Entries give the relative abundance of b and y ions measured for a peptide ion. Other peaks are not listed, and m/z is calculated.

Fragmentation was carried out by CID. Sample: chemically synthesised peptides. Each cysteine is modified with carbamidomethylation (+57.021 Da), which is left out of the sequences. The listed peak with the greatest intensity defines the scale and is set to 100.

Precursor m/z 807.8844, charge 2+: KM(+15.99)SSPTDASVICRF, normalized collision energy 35
276.138 3 b2
322.187 4 y2
363.170 2 b3
382.168 1 b7²⁺
450.202 5 b4
461.203 1 b9²⁺
482.218 20 y3
484.237 1 y8²⁺
534.761 1 y9²⁺
547.254 1 b5
567.279 1 b11²⁺
583.287 8 y10²⁺
595.302 27 y4
626.803 4 y11²⁺
647.294 1 b12²⁺
648.302 2 b6
670.319 2 y12²⁺
694.370 12 y5
725.345 36 b13²⁺
743.837 17 y13²⁺
763.329 52 b7
781.403 26 y6
834.366 5 b8
852.440 100 y7
921.398 3 b9
967.467 12 y8
1020.467 7 b10
1068.514 5 y9
1133.551 8 b11
1165.567 74 y10
1252.599 17 y11
1293.581 2 b12
1339.631 38 y12
1486.667 15 y13

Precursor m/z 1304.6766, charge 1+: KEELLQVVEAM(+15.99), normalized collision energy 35
366.133 1 y3
387.187 1 b3
465.201 1 y4
500.271 1 b4
564.270 1 y5
613.356 7 b5
692.328 3 y6
741.414 10 b6
805.412 3 y7
840.483 35 b7
918.496 1 y8
939.551 55 b8
1047.539 1 y9
1068.594 58 b9
1139.631 100 b10
1176.582 1 y10

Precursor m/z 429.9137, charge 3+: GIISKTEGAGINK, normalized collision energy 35
131.081 1 y2²⁺
147.113 1 y1
171.113 15 b2
216.134 1 y4²⁺
250.166 1 b5²⁺
251.653 1 y5²⁺
261.156 1 y2
280.164 1 y6²⁺
284.197 6 b3
344.685 1 y7²⁺
365.211 1 b7²⁺
371.229 2 b4
374.240 2 y3
393.721 2 b8²⁺
395.209 1 y8²⁺
431.261 1 y4
457.751 1 b10²⁺
459.256 4 y9²⁺
502.772 35 y10²⁺
514.293 2 b11²⁺
559.314 100 y11²⁺
559.320 100 y6
571.314 1 b12²⁺
600.372 1 b6
688.362 1 y7
729.414 1 b7
786.436 1 b8
789.410 1 y8
857.473 1 b9
1004.537 1 y10

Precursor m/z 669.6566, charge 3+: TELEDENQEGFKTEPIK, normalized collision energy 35
231.098 12 b2
260.197 1 y2
294.174 1 y5²⁺
344.182 4 b3
357.250 1 y3
358.221 2 y6²⁺
431.755 1 y7²⁺
460.266 2 y8²⁺
473.224 4 b4
486.292 1 y4
587.340 1 y5
588.251 2 b5
645.838 3 y11²⁺
710.359 7 y12²⁺
710.815 7 b12²⁺
715.435 1 y6
717.294 1 b6
761.339 1 b13²⁺
767.873 23 y13²⁺
832.394 32 y14²⁺
862.503 1 y7
888.936 100 y15²⁺
919.525 1 y8
930.929 1 b16²⁺
953.457 3 y16²⁺
959.395 1 b8
1048.567 1 y9
1088.438 1 b9
1420.623 1 b12

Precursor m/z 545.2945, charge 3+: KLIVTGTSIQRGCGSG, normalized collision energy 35
163.071 2 y2
178.139 1 b3²⁺
220.093 7 y3
242.186 2 b2
278.197 1 b5²⁺
355.270 4 b3
357.231 3 b7²⁺
361.156 9 y7²⁺
380.123 7 y4
400.747 5 b8²⁺
417.698 10 y8²⁺
437.145 17 y5
454.339 7 b4
457.289 18 b9²⁺
461.214 11 y9²⁺
521.319 25 b10²⁺
540.249 1 y11²⁺
555.386 3 b5
590.772 7 y12²⁺
593.246 16 y6
599.369 38 b11²⁺
612.408 3 b6
627.880 28 b12²⁺
640.307 2 y13²⁺
696.849 3 y14²⁺
707.895 100 b13²⁺
713.456 6 b7
721.305 46 y7
736.406 55 b14²⁺
753.391 6 y15²⁺
779.922 26 b15²⁺
800.488 20 b8
834.389 4 y8
913.572 6 b9
921.421 2 y9
1022.468 1 y10
1041.630 1 b10
1180.537 1 y12
1279.606 1 y13

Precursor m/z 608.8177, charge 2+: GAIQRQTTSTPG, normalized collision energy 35
173.092 7 y2
242.150 1 b3
274.140 8 y3
361.172 1 y4
370.208 1 b4
428.735 1 b8²⁺
462.219 3 y5
472.251 1 b9²⁺
488.246 1 y9²⁺
522.775 18 b10²⁺
526.310 1 b5
544.788 2 y10²⁺
563.267 2 y6
571.302 2 b11²⁺
580.307 1 y11²⁺
654.368 2 b6
691.326 1 y7
755.416 8 b7
847.427 2 y8
856.464 10 b8
943.496 17 b9
975.485 1 y9
1044.543 100 b10
1088.569 1 y10

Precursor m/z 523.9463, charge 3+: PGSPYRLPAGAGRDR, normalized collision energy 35
155.081 2 b2
175.119 13 y1
242.114 6 b3
252.138 1 y4²⁺
287.656 2 y5²⁺
290.146 1 y2
316.167 2 y6²⁺
329.669 1 b6²⁺
339.166 1 b4
351.686 1 y7²⁺
386.211 1 b7²⁺
400.212 6 y8²⁺
434.737 1 b8²⁺
446.247 1 y3
456.754 4 y9²⁺
470.256 2 b9²⁺
502.230 3 b5
503.268 4 y4
534.285 1 b11²⁺
534.805 1 y10²⁺
562.796 1 b12²⁺
574.306 1 y5
616.336 1 y11²⁺
631.327 2 y6
640.847 6 b13²⁺
658.331 3 b6
664.863 5 y12²⁺
698.360 100 b14²⁺
702.364 2 y7
708.379 10 y13²⁺
736.889 6 y14²⁺
771.415 3 b7
799.417 1 y8
868.468 1 b8
912.501 1 y9
939.505 1 b9
996.526 1 b10
1067.563 1 b11
1068.602 1 y10
1124.585 1 b12
1280.686 1 b13

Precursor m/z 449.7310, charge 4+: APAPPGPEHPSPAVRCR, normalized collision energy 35
164.422 1 y3³⁺
169.097 7 b2
175.119 1 y1
197.445 1 y4³⁺
221.124 1 y5³⁺
240.134 5 b3
246.129 1 y3²⁺
253.475 1 y6³⁺
282.485 1 y7³⁺
314.836 2 y8³⁺
331.182 1 y5²⁺
335.150 1 y2
337.187 1 b4
360.522 1 y9³⁺
379.708 1 y6²⁺
403.537 1 y10³⁺
423.224 1 y7²⁺
427.711 3 b9²⁺
435.888 1 y11³⁺
471.751 7 y8²⁺
476.238 1 b10²⁺
487.246 27 y13³⁺
491.251 1 y3
491.261 1 b6
519.597 100 y14³⁺
519.754 100 b11²⁺
540.280 2 y9²⁺
543.276 58 y15³⁺
568.280 1 b12²⁺
588.314 1 b7
653.328 1 y11²⁺
653.333 1 b14²⁺
661.356 1 y5
681.838 1 y12²⁺
717.357 1 b8
730.365 11 y13²⁺
731.383 2 b15²⁺
758.409 1 y6
778.891 1 y14²⁺
811.399 1 b16²⁺
854.416 1 b9
942.494 1 y8
1079.553 1 y9

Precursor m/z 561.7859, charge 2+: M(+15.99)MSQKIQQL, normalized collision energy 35
260.160 21 y2
279.083 21 b2
315.203 2 y5²⁺
366.115 7 b3
368.180 1 b6²⁺
379.232 1 y6²⁺
388.219 13 y3
422.748 5 y7²⁺
432.209 8 b7²⁺
488.268 22 y8²⁺
494.174 14 b4
496.239 100 b8²⁺
501.303 8 y4
622.269 12 b5
629.398 10 y5
735.353 27 b6
757.457 5 y6
844.489 67 y7
863.411 69 b7
975.529 1 y8
991.470 4 b8

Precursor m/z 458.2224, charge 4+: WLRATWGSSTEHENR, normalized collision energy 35
145.085 1 y2²⁺
175.119 2 y1
262.456 1 y6³⁺
264.158 1 b4²⁺
278.135 7 y4²⁺
289.162 6 y2
291.467 2 y7³⁺
300.171 4 b2
314.682 7 b5²⁺
320.477 3 y8³⁺
339.485 5 y9³⁺
401.511 11 y10³⁺
407.722 17 b6²⁺
418.204 7 y3
435.194 3 y11³⁺
436.232 10 b7²⁺
436.696 23 y7²⁺
471.562 4 b12³⁺
480.212 22 y8²⁺
508.723 100 y9²⁺
510.906 36 y13³⁺
514.576 5 b13³⁺
523.264 1 b9²⁺
527.309 4 b4
548.601 52 y14³⁺
552.590 2 b14³⁺
555.263 6 y4
573.788 5 b10²⁺
601.763 32 y10²⁺
628.357 11 b5
638.309 6 b11²⁺
652.287 1 y11²⁺
684.306 3 y5
687.805 1 y12²⁺
706.839 1 b12²⁺
771.360 1 b13²⁺
785.354 1 y6
814.436 3 b6
828.382 1 b14²⁺
871.457 1 b7
872.386 1 y7
958.489 1 b8
959.418 1 y8
1045.521 1 b9

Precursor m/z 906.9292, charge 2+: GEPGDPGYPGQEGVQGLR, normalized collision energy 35
284.124 1 b3
288.203 1 y2
341.146 1 b4
345.224 1 y3
456.173 2 b5
472.251 1 y9²⁺
473.283 2 y4
520.778 2 y10²⁺
553.225 1 b6
572.352 1 y5
602.309 1 y11²⁺
610.247 1 b7
629.373 3 y6
630.820 1 y12²⁺
679.347 63 y13²⁺
736.860 2 y14²⁺
758.416 2 y7
765.371 1 y15²⁺
773.310 25 b8
813.897 100 y16²⁺
870.363 3 b9
878.418 2 y17²⁺
886.474 1 y8
927.384 1 b10
943.496 1 y9
1040.548 49 y10
1055.443 1 b11
1184.485 2 b12
1203.612 3 y11
1241.507 1 b13
1260.633 1 y12
1340.575 1 b14
1357.686 19 y13
1468.634 1 b15
1472.713 1 y14
1525.655 1 b16
1529.734 1 y15
1626.787 1 y16
1638.740 1 b17

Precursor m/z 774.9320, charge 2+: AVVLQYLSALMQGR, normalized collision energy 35
232.140 10 y2
270.181 8 b3
360.199 35 y3
383.265 8 b4
438.242 1 y8²⁺
491.239 100 y4
511.324 11 b5
583.803 7 y10²⁺
604.324 71 y5
640.345 25 y11²⁺
674.387 27 b6
675.361 59 y6
689.879 12 y12²⁺
739.413 4 y13²⁺
762.393 77 y7
787.471 23 b7
874.503 28 b8
875.477 49 y8
945.540 34 b9
1038.540 47 y9
1058.625 75 b10
1166.599 31 y10
1189.665 45 b11
1279.683 9 y11
1317.724 20 b12
1374.745 6 b13
1378.751 2 y12

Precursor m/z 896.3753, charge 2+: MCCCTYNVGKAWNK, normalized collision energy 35
261.156 9 y2
292.078 6 b2
447.235 25 y3
452.109 14 b3
518.272 62 y4
540.285 6 y9²⁺
590.809 2 y10²⁺
612.140 8 b4
646.367 20 y5
673.261 5 b11²⁺
703.389 100 y6
713.187 9 b5
750.840 95 y12²⁺
766.301 27 b12²⁺
802.457 38 y7
823.323 26 b13²⁺
830.855 51 y13²⁺
876.251 14 b6
916.500 56 y8
990.294 13 b7
1079.563 48 y9
1089.362 56 b8
1146.384 8 b9
1180.611 28 y10
1274.479 15 b10
1340.642 26 y11
1345.516 40 b11
1500.672 23 y12
1531.595 40 b12
1645.638 9 b13